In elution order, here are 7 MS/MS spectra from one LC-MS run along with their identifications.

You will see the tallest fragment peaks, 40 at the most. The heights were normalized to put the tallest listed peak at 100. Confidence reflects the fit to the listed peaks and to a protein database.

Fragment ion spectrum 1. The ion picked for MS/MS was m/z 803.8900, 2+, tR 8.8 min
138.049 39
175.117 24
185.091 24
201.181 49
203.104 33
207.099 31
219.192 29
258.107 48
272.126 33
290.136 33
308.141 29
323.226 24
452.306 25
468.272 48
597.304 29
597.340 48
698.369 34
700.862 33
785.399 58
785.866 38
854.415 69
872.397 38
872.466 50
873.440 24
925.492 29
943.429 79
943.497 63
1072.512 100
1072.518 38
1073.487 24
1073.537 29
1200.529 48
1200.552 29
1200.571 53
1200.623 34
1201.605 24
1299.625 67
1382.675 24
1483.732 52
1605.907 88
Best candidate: [+304.2054]-YETSSAEQVTTS
Est. probability: 0.99
Peak assignments: 207.099 y(2), 308.141 y(3), 468.272 b(1), 698.369 b(3), 785.399 b(4), 1072.512 b(7), 1200.571 b(8), 1299.625 b(9), 290.136 y(3)-18, 854.415 b(5)-18, 1382.675 b(10)-18, 1483.732 b(11)-18

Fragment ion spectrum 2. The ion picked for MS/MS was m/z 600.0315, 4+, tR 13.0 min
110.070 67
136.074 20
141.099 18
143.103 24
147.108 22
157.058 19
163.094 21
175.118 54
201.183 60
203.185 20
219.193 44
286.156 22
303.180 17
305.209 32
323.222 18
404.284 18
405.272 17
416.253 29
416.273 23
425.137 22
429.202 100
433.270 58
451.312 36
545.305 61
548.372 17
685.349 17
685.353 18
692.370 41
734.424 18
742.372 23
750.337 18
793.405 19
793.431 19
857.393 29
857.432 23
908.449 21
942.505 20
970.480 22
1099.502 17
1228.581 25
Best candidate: [+304.2054]-QHN[+0.9840]GDIEESSSDTFEIQR
Est. probability: 0.98
Peak assignments: 175.118 y(1), 303.180 y(2), 545.305 y(4), 692.370 y(5), 793.431 y(6), 908.449 y(7), 433.270 b(1), 685.353 b(3), 742.372 b(4), 857.393 b(5), 429.202 b(5)^2, 970.480 b(6), 1228.581 b(8), 286.156 y(2)-17, 405.272 a(1), 425.137 internal HN[+0.9840]GD, 110.070 immonium H, 305.209 intact tag

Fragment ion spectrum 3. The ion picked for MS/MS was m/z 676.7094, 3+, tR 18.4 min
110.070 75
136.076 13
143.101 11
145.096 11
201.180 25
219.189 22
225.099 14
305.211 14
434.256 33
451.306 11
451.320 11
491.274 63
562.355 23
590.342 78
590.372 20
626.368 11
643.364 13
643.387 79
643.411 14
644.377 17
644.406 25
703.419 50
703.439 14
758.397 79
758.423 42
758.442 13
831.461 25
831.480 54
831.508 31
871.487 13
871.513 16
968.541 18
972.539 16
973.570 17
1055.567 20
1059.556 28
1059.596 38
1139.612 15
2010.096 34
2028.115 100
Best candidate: [+304.2054]-EGVIQHSTIN[+0.9840]NLAIGR as its M+1 isotope
Est. probability: 0.90
Peak assignments: 643.387 y(6), 758.423 y(7), 871.487 y(8), 972.539 y(9), 1059.596 y(10), 434.256 b(1), 491.274 b(2), 590.342 b(3), 703.439 b(4), 831.480 b(5), 968.541 b(6), 1055.567 b(7), 626.368 y(6)-17, 1139.612 b(8)-17, 562.355 a(3), 225.099 internal HS, 110.070 immonium H, 305.211 intact tag

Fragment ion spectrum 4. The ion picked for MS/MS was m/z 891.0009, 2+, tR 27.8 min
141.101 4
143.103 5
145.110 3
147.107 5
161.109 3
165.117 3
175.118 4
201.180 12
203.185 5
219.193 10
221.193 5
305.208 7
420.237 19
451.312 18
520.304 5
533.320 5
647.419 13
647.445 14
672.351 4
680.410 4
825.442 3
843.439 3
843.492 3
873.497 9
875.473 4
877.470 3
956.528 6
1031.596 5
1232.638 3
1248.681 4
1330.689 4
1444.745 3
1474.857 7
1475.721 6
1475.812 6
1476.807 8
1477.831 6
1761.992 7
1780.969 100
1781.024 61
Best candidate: [+304.2054]-DIFYITGTN[+0.9840]K[+304.2054]
Est. probability: 0.95
Peak assignments: 451.312 y(1), 1248.681 y(8), 420.237 b(1), 533.320 b(2), 843.439 b(4), 956.528 b(5), 1330.689 b(9), 825.442 b(4)-18, 305.208 intact tag

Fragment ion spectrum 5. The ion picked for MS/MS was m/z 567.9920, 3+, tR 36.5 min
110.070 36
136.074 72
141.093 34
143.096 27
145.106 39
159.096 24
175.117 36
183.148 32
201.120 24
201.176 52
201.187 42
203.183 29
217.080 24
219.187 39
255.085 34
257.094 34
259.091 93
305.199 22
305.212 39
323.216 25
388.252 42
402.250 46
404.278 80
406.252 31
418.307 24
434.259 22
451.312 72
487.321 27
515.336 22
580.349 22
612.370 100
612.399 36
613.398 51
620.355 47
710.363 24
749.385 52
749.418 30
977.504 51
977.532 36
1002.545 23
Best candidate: [+304.2054]-TVN[+0.9840]ELDLPILNR
Est. probability: 0.99
Peak assignments: 175.117 y(1), 402.250 y(3), 515.336 y(4), 612.370 y(5), 406.252 b(1), 620.355 b(3), 749.385 b(4), 977.504 b(6), 487.321 b(2)-18, 305.212 intact tag

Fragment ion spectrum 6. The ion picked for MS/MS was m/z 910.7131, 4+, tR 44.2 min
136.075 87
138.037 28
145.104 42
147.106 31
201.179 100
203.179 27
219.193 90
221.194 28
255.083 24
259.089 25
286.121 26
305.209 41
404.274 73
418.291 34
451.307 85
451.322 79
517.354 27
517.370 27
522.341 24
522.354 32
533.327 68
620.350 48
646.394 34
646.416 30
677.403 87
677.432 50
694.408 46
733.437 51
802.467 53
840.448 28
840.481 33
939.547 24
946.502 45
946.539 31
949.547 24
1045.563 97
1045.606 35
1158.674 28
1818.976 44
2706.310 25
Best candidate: [+304.2054]-LDSLSFSYNNFEQDDERNLILQGDAK[+304.2054]
Est. probability: 0.90
Peak assignments: 451.322 y(1), 522.354 y(2), 694.408 y(4), 418.291 b(1), 533.327 b(2), 620.350 b(3), 733.437 b(4), 802.467 b(5)-18, 949.547 b(6)-18, 136.075 immonium Y, 305.209 intact tag

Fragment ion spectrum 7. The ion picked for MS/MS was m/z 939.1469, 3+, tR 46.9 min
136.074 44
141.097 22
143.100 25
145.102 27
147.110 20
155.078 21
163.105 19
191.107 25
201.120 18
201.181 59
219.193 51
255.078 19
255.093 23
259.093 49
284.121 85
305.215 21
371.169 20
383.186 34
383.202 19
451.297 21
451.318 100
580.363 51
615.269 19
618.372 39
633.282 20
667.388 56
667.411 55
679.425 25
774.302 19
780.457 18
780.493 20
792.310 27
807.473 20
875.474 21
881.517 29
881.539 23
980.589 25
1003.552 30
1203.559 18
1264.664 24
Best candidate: ISMSEEDLLNAPGEVYSVTLSEK[+304.2054]
Est. probability: 0.90
Peak assignments: 451.318 y(1), 580.363 y(2), 667.388 y(3), 881.517 y(5), 980.589 y(6), 201.120 b(2), 792.310 b(7), 1203.559 b(11), 1003.552 y(16)-18^2, 774.302 b(7)-18, 284.121 internal PGE, 136.074 immonium Y, 305.215 intact tag

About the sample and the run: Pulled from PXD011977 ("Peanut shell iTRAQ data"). This sample is of Arachis hypogaea origin. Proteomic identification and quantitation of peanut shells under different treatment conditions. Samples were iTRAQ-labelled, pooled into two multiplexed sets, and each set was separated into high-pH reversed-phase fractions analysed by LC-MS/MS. Sample details: run type: fraction series; material: shell; extract: high-pH reversed-phase peptide fraction; itraq channels: mixed treatment conditions. Protease used: trypsin. Instrument | TripleTOF 5600.